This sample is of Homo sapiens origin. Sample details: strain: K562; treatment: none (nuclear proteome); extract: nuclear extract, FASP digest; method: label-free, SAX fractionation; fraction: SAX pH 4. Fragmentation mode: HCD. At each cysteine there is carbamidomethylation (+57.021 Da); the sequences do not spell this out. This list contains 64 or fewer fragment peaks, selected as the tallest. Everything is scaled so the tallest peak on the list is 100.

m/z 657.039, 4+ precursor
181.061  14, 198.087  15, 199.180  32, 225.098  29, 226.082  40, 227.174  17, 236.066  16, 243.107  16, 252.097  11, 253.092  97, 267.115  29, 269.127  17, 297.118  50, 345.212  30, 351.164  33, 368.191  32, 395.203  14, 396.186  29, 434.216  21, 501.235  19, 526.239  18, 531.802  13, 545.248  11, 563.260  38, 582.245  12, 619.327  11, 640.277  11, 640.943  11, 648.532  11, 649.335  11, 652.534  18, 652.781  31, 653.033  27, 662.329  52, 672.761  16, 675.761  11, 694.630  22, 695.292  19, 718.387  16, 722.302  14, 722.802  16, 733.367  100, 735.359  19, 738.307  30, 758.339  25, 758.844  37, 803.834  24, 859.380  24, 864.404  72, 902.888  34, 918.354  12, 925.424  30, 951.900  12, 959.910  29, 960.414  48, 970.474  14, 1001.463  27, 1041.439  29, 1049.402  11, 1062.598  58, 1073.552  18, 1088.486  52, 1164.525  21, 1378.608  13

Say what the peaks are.
434.216 (y3+), 563.260 (y4+), 662.329 (y5+), 733.367 (y6+), 864.404 (y7+), 1001.463 (y8+), 501.235 (y8++), 1164.525 (y9+), 1378.608 (y11+), 758.339 (y12++), 859.380 (y14++), 902.888 (y15++), 959.910 (y16++), 640.277 (y16+++), 1041.439 (y17++), 694.630 (y17+++), 738.307 (y18+++), 243.107 (b2+), 545.248 (y4-H2O+), 225.098 (b2-H2O+), 226.082 (b2-NH3+), 297.118 (b3-NH3+), 395.203 (b4-H2O+), 396.186 (b4-NH3+), 526.239 (b5-H2O+), 672.761 (b12-H2O++), 722.302 (b13-H2O++), 803.834 (b14-H2O++), 652.534 (parent-H2O++++), 652.781 (parent-NH3++++), 253.092 (int DH), 653.033 (parent-NH3++++ isotope), 722.802 (b13-H2O++ isotope), 758.844 (y12++ isotope), 960.414 (y16++ isotope)

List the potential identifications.
#1 QNAVMYNSSDHDVYHMAVEMQR [confident, 99%]

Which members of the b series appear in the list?
b2.

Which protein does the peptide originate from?
Bromodomain-containing protein 8 (BRD8, Q9H0E9), residues 781 to 802.